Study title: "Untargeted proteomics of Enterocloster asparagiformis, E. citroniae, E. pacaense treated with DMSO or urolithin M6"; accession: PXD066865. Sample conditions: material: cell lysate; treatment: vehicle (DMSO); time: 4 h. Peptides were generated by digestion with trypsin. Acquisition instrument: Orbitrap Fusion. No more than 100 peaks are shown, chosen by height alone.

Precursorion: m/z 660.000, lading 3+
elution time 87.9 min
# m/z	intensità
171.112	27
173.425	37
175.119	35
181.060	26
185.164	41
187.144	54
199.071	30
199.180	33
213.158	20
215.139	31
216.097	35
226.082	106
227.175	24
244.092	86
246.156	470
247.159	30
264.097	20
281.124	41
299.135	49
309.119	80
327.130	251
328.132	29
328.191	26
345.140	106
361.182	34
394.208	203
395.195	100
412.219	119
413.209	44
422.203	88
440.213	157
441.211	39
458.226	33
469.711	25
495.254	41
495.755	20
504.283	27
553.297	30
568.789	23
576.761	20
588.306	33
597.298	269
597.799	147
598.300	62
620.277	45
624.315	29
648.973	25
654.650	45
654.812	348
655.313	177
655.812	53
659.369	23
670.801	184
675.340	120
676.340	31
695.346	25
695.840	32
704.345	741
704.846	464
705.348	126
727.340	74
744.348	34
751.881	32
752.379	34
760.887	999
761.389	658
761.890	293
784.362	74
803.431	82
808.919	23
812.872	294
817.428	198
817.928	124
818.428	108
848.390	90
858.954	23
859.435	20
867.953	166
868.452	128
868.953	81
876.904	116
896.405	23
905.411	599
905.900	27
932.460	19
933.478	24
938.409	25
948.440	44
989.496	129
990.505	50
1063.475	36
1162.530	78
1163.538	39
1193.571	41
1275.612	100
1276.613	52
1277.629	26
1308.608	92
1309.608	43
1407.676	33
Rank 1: ENTIIVDGFGEKSNIDAR
Probability correct: 0.99
Mods: none
Theoretical neutral mass: 1976.9803 Da
Backbone bonds with an ion: 14 of 17
Protein match: Chaperonin GroEL (groL, C0CXN0)
Position in protein: 326-343
Taxon: [Clostridium] asparagiforme
Neutral mass: 1976.978 Da
Order not shown by the fragments: E1-N2, G10-E11, N14-I15
Peak assignments:
y1: 175.12
internal IV-CO: 185.16
internal TI-CO: 187.14
internal II-CO: 199.18
internal IV: 213.16
internal TI: 215.14
a2: 216.10
b2-H2O: 226.08
internal II: 227.18
b2: 244.09
y2: 246.16
y2 isotope: 247.16
b3-H2O: 327.13
b3-H2O isotope: 328.13
b3: 345.14
y3: 361.18
b4-H2O: 440.21
b4: 458.23
y9^2: 495.25
y9^2 isotope: 495.76
b5-H2O: 553.30
y10^2: 568.79
y5: 588.31
y11^2: 597.30
y11^2 isotope: 597.80
y11^2 2nd isotope: 598.30
y12^2: 654.81
y12^2 isotope: 655.31
y12^2 2nd isotope: 655.81
y6: 675.34
y6 isotope: 676.34
y13-H2O^2: 695.35
b13^2: 695.84
y13^2: 704.35
y13^2 isotope: 704.85
y13^2 2nd isotope: 705.35
b14-NH3^2: 744.35
y14-H2O^2: 751.88
y14-NH3^2: 752.38
y14^2: 760.89
y14^2 isotope: 761.39
y14^2 2nd isotope: 761.89
y7: 803.43
y15-NH3^2: 808.92
y15^2: 817.43
y15^2 isotope: 817.93
y15^2 2nd isotope: 818.43
y16-H2O^2: 858.95
y16-NH3^2: 859.44
y16^2: 867.95
y16^2 isotope: 868.45
y16^2 2nd isotope: 868.95
b9: 989.50
b9 isotope: 990.51
y12: 1308.61
y12 isotope: 1309.61
y13: 1407.68